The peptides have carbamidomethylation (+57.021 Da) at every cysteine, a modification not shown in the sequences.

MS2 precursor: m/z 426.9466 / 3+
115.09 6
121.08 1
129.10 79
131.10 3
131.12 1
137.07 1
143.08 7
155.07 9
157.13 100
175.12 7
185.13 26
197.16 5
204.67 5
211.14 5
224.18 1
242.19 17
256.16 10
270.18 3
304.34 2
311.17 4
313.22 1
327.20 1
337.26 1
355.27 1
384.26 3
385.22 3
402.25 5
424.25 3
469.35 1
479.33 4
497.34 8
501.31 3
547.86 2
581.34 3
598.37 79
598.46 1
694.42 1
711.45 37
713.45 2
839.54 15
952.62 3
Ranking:
#1 AIAALKLPVNIR 99%
Formula: C59H107N17O14; Calculated mass: 1277.8183 Da; Explained intensity: 73%; Taxon: Anopheles gambiae; Measured neutral mass: 1277.818 Da; Residues whose order the peaks leave open: A1-I2, N10-I11
Matched peaks: 175.12 y1; 402.25 y3; 501.31 y4; 598.37 y5; 711.45 y6; 839.54 y7; 952.62 y8; 547.86 y10²⁺; 185.13 b2; 256.16 b3; 327.20 b4; 385.22 y3-NH3; 581.34 y5-NH3; 694.42 y6-NH3; 157.13 a2; 115.09 int AA-CO; 143.08 int AA; 211.14 int LP; 242.19 int LK; 311.17 int PVN; 313.22 int ALK; 355.27 int LKL; 384.26 int AALK; 424.25 int LPVN

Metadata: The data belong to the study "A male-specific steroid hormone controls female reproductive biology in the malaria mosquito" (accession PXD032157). Organism(s): Anopheles gambiae str. PEST. Experimental condition: material: female atrium (lower reproductive tract); treatment: mated to unlabelled male; time: 24 hours post-mating; extract: pellet (insoluble fraction). Digest: trypsin. Run on Q Exactive HF, fragmented with HCD.